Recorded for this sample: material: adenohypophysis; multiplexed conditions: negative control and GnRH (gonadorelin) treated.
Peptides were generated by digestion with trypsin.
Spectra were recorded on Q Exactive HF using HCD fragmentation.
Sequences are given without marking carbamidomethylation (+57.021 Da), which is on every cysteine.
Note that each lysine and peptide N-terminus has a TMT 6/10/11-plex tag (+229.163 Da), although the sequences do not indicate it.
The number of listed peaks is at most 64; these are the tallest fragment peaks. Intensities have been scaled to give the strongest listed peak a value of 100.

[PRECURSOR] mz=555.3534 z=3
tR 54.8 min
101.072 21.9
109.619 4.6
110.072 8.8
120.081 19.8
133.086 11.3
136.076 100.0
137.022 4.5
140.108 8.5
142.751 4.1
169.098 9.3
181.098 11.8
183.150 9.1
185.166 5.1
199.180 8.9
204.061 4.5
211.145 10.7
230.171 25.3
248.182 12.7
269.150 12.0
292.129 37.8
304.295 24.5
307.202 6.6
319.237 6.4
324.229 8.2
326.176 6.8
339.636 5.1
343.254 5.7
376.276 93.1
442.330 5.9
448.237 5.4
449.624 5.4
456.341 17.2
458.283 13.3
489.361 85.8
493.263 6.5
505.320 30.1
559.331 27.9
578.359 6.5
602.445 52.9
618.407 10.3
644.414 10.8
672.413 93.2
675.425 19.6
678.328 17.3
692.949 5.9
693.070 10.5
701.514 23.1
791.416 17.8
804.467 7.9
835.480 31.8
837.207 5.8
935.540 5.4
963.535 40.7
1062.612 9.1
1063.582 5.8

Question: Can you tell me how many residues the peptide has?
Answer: Peptide length = 10 residues.

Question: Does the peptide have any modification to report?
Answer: No, none to report.

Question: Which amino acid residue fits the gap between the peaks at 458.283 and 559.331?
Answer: A gap of 101.048 fits threonine (T), residue mass 101.048.

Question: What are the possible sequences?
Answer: LDTIYQVLLK (0.99)

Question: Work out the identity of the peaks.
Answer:
  136.08 Y immonium
  672.41 b4
  376.28 y1
  489.36 y2
  602.45 y3
  963.54 b6
  292.13 int YQ
  835.48 b5
  559.33 b3
  230.17 tag ion
  701.51 y4
  101.07 Q immonium
  458.28 b2
  1062.61 b7
  343.25 b1
  935.54 a6

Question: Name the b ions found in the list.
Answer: b1, b2, b3, b4, b5, b6 and b7.

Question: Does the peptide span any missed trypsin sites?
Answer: It has none.